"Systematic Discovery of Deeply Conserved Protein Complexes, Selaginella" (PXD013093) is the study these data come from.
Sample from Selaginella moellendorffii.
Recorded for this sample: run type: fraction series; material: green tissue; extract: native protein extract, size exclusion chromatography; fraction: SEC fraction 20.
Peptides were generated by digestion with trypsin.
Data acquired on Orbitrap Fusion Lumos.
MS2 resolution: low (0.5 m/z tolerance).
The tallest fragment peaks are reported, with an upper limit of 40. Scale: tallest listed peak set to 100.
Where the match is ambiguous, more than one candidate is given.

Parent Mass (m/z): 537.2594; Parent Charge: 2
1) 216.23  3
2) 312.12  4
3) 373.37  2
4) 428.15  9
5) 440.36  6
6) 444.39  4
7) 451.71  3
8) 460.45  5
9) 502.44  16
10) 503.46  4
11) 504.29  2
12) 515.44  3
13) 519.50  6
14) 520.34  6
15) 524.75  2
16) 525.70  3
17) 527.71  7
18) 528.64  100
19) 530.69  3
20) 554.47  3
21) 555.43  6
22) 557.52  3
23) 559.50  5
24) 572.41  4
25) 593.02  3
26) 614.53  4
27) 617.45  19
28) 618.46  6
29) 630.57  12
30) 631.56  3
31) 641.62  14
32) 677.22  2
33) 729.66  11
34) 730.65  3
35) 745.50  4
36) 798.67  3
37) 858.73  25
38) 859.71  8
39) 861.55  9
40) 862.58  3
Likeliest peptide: QSLQDPEEK, very strong
PTMs: none; Monoisotopic mass: 1072.5037 Da; Error: +0.5 ppm; Backbone bonds with an ion: 4 of 8; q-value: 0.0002; Taxon: Selaginella moellendorffii; Order not fixed by the main ion series: Q1-S2, P6-K9
Identified fragments:
1) 216.23  3 "b2"
2) 312.12  4 "?"
3) 373.37  2 "y6++"
4) 428.15  9 "?"
5) 440.36  6 "b4-NH3"
6) 444.39  4 "?"
7) 451.71  3 "?"
8) 460.45  5 "?"
9) 502.44  16 "y4"
10) 503.46  4 "y4 iso1"
11) 504.29  2 "?"
12) 515.44  3 "?"
13) 519.50  6 "?"
14) 520.34  6 "?"
15) 524.75  2 "?"
16) 525.70  3 "?"
17) 527.71  7 "?"
18) 528.64  100 "precursor-H2O++"
19) 530.69  3 "?"
20) 554.47  3 "b5-H2O"
21) 555.43  6 "b5-NH3"
22) 557.52  3 "?"
23) 559.50  5 "?"
24) 572.41  4 "b5"
25) 593.02  3 "?"
26) 614.53  4 "?"
27) 617.45  19 "y5"
28) 618.46  6 "y5 iso1"
29) 630.57  12 "?"
30) 631.56  3 "?"
31) 641.62  14 "?"
32) 677.22  2 "?"
33) 729.66  11 "?"
34) 730.65  3 "?"
35) 745.50  4 "y6"
36) 798.67  3 "?"
37) 858.73  25 "y7"
38) 859.71  8 "y7 iso1"
39) 861.55  9 "?"
40) 862.58  3 "?"